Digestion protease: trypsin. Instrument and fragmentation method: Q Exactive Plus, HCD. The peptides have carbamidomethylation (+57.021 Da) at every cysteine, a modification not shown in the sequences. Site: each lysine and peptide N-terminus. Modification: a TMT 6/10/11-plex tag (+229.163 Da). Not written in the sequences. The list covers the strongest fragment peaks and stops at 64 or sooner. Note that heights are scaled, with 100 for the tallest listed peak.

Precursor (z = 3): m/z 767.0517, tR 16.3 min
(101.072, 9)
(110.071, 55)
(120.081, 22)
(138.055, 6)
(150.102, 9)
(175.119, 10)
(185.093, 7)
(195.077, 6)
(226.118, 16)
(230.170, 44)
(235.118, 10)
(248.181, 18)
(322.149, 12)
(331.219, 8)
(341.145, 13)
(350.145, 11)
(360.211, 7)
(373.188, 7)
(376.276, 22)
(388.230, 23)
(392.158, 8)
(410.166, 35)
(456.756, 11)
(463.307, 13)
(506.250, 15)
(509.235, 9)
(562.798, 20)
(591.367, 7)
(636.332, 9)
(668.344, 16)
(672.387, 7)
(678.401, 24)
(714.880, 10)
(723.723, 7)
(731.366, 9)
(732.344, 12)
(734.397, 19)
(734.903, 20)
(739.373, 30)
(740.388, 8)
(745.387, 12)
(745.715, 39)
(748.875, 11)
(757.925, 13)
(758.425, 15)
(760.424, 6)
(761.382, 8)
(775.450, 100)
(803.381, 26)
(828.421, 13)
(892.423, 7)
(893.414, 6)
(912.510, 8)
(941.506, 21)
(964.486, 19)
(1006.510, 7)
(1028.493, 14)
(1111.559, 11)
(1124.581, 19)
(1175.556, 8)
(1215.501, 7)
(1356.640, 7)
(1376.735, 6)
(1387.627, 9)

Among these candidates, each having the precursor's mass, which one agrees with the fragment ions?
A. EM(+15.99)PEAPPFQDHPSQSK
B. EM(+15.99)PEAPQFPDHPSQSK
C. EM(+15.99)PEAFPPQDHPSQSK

Option: B; peptide: EM(+15.99)PEAPQFPDHPSQSK. Count the b and y ions that match: 13 for A, 17 for B and 13 for C.

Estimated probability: 99%
Marked peaks: 101.072 (imm(Q)); 110.071 (imm(H)); 120.081 (imm(F)); 185.093 (int PS); 226.118 (int PQ); 230.170 (cleaved tag); 235.118 (int HP); 322.149 (int HPS); 331.219 (a_1); 350.145 (int PDH); 373.188 (int PQF); 376.276 (y_1); 388.230 (y_5++); 456.756 (y_6++); 463.307 (y_2); 506.250 (b_2); 562.798 (y_8++); 591.367 (y_3); 636.332 (y_9++); 668.344 (b_4-CH4SO); 678.401 (y_4); 732.344 (b_4); 745.715 (precursor-CH4SO+++); 758.425 (y_5-NH3); 761.382 (precursor-NH3+++); 775.450 (y_5); 803.381 (b_5); 912.510 (y_6); 1028.493 (b_7); 1111.559 (b_8-CH4SO); 1124.581 (y_8); 1175.556 (b_8); 1387.627 (b_10)